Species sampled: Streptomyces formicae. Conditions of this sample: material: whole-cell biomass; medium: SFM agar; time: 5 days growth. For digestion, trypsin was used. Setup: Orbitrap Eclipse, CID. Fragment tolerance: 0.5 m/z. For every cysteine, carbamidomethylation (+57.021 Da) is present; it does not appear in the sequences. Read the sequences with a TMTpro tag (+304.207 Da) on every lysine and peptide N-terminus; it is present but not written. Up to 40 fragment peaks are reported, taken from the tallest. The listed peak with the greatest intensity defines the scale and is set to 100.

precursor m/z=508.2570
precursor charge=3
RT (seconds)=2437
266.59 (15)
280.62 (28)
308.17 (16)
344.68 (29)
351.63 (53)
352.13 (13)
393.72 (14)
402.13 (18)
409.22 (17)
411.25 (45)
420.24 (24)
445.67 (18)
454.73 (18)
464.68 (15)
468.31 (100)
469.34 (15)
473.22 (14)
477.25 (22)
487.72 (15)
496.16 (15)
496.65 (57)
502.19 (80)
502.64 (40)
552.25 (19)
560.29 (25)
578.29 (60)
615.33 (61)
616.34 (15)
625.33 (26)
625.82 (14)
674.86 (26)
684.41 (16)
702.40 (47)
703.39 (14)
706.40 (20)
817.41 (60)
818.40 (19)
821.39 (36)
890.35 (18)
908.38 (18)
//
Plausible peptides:
1) DGTQDSFGHVR	99%
Formula: C58[13C]7H100N18[15N]2O22 | Matched intensity: 74% | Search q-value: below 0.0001 | Source protein: Pyrophosphate--fructose 6-phosphate 1-phosphotransferase (pfp, A0A291Q5P3) | Observed mass: 1521.749 Da | Order not fixed by the main ion series: none
Assignments:
* 411.25 = y3
* 468.31 = y4
* 615.33 = y5
* 308.17 = y5^2
* 702.40 = y6
* 351.63 = y6^2
* 817.41 = y7
* 409.22 = y7^2
* 473.22 = y8^2
* 552.25 = y10^2
* 420.24 = b1
* 477.25 = b2
* 578.29 = b3
* 706.40 = b4
* 821.39 = b5
* 908.38 = b6
* 454.73 = b6^2
* 625.33 = b9^2
* 674.86 = b10^2
* 560.29 = b3-H2O
* 445.67 = b6-H2O^2
* 502.19 = prec-H2O^3
* 469.34 = y4+i
* 616.34 = y5+i
* 703.39 = y6+i
* 818.40 = y7+i